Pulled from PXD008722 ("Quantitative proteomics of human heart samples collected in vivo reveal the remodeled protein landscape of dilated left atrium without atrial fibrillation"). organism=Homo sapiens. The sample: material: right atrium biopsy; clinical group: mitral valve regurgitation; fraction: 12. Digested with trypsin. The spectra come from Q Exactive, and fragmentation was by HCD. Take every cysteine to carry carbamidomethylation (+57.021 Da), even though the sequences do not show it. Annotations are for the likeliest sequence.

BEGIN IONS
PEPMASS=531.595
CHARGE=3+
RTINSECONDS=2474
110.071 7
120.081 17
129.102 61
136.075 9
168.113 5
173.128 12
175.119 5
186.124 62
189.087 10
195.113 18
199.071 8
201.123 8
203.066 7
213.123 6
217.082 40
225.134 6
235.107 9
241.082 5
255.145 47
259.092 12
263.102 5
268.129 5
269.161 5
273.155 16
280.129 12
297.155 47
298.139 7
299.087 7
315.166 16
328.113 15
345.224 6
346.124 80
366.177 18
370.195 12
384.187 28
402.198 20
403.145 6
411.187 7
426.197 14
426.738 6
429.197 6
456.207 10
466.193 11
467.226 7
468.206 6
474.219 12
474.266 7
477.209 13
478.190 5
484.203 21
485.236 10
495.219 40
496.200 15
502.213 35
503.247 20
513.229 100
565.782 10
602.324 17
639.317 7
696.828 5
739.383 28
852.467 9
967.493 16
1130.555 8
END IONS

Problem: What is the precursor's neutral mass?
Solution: 1591.763 Da. Working: subtract the proton mass 1.00728 from the m/z, then multiply by 3.

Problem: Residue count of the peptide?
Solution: 13 amino acid residues.

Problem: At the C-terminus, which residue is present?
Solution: Arginine, R.

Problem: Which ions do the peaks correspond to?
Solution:
* 175.119 = y1
* 345.224 = y3
* 474.266 = y4
* 602.324 = y5
* 739.383 = y6
* 370.195 = y6++
* 852.467 = y7
* 426.738 = y7++
* 967.493 = y8
* 1130.555 = y9
* 565.782 = y9++
* 639.317 = y10++
* 696.828 = y11++
* 201.123 = b2
* 298.139 = b3-H2O
* 173.128 = a2
* 110.071 = imm H
* 120.081 = imm F
* 136.075 = imm Y

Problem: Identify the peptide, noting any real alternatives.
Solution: {"LSDFYDIHQEIGR": "99%"}

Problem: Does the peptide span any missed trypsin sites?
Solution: Count: 0.

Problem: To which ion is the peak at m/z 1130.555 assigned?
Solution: The peak at m/z 1130.555 is assigned to y9, which represents the last 9 residues (YDIHQEIGR), charge 1+.

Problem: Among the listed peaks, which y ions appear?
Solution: y1, y3, y4, y5, y6, y7, y8, y9, y10 and y11.

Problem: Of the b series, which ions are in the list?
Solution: b2.